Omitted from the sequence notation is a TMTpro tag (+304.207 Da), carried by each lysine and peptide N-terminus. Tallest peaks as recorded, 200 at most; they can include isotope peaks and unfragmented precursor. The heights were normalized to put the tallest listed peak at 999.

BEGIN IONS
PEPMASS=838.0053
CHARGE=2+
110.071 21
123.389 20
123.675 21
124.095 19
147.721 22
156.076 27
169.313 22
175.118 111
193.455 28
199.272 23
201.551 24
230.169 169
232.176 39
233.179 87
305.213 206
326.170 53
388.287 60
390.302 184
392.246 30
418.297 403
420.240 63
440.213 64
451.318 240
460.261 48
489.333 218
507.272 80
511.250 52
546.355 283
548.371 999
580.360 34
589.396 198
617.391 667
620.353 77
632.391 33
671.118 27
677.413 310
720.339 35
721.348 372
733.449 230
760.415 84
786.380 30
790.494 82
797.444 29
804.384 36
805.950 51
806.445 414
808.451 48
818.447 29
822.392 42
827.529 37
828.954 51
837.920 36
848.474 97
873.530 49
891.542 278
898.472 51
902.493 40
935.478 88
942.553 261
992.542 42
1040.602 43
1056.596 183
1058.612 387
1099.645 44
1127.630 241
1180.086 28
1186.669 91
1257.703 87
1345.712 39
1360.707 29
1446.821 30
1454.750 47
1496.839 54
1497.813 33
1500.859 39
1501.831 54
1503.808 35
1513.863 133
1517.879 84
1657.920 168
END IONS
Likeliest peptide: LAGAPLDNAPK (prob. 0.99)
Modified residues: only the fixed ones | Theoretical neutral mass: 1673.9962 Da | Species: Mus musculus | Neutral mass: 1673.996 Da | Specificity: one end was not made by the enzyme | Stretches of unproven order: P5-L6
Assignments: y1 = 451.318; y2 = 548.371; y4 = 733.449; y5 = 848.474; y7 = 1058.612; y9 = 1186.669; y10 = 1257.703; b1 = 418.297; b2 = 489.333; b3 = 546.355; b4 = 617.391; b6 = 827.529; b7 = 942.553; b8 = 1056.596; b9 = 1127.630; y7-H2O = 1040.602; y10-H2O++ = 620.353; a1 = 390.302; a4 = 589.396; a9 = 1099.645; int. PLD = 326.170; int. PLDN = 440.213; int. PLDNA = 511.250; whole tag = 305.213

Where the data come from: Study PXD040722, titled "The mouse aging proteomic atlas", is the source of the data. Sample species: Mus musculus. The peptides come from proteins digested with trypsin. The measurements were made on Orbitrap Fusion Lumos.